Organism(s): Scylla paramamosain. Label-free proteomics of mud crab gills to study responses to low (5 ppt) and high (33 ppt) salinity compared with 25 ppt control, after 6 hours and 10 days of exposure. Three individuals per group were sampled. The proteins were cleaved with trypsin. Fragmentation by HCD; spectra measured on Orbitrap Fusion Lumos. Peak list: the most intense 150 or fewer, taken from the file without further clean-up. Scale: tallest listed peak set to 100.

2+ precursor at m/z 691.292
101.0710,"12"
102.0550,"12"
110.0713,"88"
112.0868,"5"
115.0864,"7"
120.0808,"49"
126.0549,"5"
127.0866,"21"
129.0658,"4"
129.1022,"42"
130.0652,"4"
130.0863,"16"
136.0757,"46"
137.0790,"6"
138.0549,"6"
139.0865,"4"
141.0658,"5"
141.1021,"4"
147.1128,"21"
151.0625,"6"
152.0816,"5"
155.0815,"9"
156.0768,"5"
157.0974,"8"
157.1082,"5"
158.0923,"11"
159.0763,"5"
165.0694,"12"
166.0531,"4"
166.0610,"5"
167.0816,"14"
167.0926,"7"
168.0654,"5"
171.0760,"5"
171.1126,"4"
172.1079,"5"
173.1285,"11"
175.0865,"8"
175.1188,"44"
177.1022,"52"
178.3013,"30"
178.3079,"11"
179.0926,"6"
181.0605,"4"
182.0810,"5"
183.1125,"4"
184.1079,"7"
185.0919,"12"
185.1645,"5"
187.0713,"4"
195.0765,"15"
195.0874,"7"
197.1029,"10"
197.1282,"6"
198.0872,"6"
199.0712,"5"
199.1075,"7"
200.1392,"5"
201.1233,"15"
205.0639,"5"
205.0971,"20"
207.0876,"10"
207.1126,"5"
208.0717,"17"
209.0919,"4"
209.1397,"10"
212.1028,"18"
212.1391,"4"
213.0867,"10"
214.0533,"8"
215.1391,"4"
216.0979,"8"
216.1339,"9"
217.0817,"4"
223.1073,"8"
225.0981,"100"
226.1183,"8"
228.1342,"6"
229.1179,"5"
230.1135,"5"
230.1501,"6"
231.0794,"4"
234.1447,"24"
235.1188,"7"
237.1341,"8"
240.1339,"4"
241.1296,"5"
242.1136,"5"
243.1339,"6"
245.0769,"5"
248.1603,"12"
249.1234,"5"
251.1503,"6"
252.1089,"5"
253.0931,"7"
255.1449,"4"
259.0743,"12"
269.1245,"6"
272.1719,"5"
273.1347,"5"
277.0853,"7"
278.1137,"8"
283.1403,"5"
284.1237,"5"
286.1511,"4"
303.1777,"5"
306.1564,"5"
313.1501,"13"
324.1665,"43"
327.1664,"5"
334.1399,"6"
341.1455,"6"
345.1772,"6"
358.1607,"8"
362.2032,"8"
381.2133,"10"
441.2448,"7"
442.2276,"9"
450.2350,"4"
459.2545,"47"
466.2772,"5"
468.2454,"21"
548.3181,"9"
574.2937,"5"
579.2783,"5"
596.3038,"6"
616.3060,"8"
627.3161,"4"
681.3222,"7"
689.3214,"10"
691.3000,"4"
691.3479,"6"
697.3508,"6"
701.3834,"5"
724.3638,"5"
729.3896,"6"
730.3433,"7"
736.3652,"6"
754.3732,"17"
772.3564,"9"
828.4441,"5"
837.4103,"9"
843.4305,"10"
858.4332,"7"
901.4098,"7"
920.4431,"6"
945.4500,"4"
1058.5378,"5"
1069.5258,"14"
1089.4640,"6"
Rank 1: GFEM[+15.9949]M[+15.9949]GTQSFSK (99%)
Molecular formula: C58H88N14O21S2
Calculated monoisotopic mass: 1380.5690 Da
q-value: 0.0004
Source protein: Aspartate aminotransferase (O3P69_008632, A0AAW0SMC7)
Residues: 242-253
Ions assigned: 177.1022 a2, 120.0808 immonium F, 129.1022 y1-H2O, 234.1447 y2, 468.2454 y4, 147.1128 y1, 205.0971 b2, 754.3732 y7, 130.0863 y1-NH3, 102.0550 immonium E, 101.0710 immonium Q, 381.2133 y3, 216.1339 y2-H2O, 837.4103 y8-CH4SO, 901.4098 y8, 596.3038 y5, 736.3652 y7-H2O, 334.1399 b3, 697.3508 y6, 579.2783 y5-NH3, 450.2350 y4-H2O
Likely co-fragmented peptide: SHVIEDLEPNTK (2+), giving 225.0981 b2, 248.1603 y2, 324.1665 b3, 362.2032 y3, 459.2545 y4, 681.3222 b6, 701.3834 y6, 945.4500 y8, 1058.5378 y9